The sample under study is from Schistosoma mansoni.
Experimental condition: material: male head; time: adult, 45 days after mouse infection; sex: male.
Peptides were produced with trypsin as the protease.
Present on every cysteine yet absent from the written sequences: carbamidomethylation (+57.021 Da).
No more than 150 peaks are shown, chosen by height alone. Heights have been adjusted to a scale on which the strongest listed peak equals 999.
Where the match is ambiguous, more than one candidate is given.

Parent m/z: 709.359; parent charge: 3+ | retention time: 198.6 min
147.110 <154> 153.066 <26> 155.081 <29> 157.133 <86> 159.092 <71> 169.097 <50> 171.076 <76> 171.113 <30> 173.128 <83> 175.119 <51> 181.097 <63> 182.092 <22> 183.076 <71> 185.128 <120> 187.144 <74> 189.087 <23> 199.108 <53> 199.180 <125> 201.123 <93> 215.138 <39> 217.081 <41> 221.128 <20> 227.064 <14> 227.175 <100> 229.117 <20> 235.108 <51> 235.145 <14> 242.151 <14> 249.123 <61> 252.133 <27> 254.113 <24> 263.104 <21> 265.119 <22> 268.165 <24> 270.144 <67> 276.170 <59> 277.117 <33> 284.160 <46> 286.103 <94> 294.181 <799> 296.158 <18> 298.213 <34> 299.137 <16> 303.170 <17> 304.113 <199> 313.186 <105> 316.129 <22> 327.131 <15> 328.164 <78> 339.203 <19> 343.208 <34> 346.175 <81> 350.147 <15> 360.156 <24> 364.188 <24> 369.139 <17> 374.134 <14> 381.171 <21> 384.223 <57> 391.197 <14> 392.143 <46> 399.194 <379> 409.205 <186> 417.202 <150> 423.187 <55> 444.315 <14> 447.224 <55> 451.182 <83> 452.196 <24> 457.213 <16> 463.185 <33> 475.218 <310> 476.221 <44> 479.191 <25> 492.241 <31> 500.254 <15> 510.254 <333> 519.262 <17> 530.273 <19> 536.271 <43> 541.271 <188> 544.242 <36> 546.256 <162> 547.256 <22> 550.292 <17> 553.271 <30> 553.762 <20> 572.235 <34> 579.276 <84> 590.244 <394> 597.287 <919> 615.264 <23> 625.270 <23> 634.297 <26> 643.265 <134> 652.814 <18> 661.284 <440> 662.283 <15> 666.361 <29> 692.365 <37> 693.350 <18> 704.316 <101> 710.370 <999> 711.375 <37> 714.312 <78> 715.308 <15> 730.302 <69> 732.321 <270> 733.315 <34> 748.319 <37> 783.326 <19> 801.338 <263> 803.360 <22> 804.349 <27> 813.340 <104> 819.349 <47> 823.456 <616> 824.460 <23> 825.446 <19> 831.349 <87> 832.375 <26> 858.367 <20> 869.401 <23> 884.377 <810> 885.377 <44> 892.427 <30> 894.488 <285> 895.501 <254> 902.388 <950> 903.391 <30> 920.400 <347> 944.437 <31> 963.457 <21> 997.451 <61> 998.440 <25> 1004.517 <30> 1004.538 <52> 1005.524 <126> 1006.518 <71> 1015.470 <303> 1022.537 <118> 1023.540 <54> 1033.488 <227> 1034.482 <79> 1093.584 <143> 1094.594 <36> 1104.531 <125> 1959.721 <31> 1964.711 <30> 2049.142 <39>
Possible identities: {"APTFEDASTIAQAIISTDFK": 0.99}
Chemical formula: C95H148N22O33; Calculated monoisotopic mass: 2125.0579 Da; From protein: F-ATPase gamma subunit (G4LVB6); Position in protein: 155-174; Protein's organism: Schistosoma mansoni; Order not shown by the fragments: A1-P2, F4-E5
Peak annotations:
147.110	y1
157.133	internal IA-CO
169.097	b2
171.076	internal ST-H2O
171.113	internal PT-CO
173.128	internal IS-CO
181.097	internal PT-H2O
185.128	internal IA
187.144	internal TI-CO
189.087	internal ST
199.108	internal PT
199.180	internal II-CO
201.123	internal IS
215.138	internal TI
217.081	internal TD
221.128	internal TF-CO
227.175	internal II
235.108	internal DF-CO
242.151	a3
249.123	internal TF
252.133	b3-H2O
263.104	internal DF
270.144	b3
276.170	y2-H2O
277.117	internal FE
286.103	internal STD-H2O
294.181	y2
298.213	internal AII
304.113	internal STD
313.186	internal IAQ
328.164	internal PTF-H2O
346.175	internal PTF
374.134	internal FED-H2O
384.223	internal IAQA
391.197	y3-H2O
392.143	internal FED
409.205	y3
451.182	internal STDF
475.218	internal PTFE
476.221	internal PTFE 13C
492.241	y4-H2O
510.254	y4
546.256	b5
547.256	b5 13C
579.276	y5-H2O
590.244	internal PTFED
597.287	y5
643.265	b6-H2O
661.284	b6
662.283	b6 13C
692.365	y6-H2O
693.350	y6-NH3
714.312	b7-H2O
732.321	b7
801.338	b8-H2O
819.349	b8
823.456	y7
824.460	y7 13C
894.488	y8
902.388	b9-H2O
903.391	b9-H2O 13C
920.400	b9
1004.538	y9-H2O
1005.524	y9-NH3
1015.470	b10-H2O
1022.537	y9
1023.540	y9 13C
1033.488	b10
1093.584	y10
1094.594	y10 13C
1104.531	b11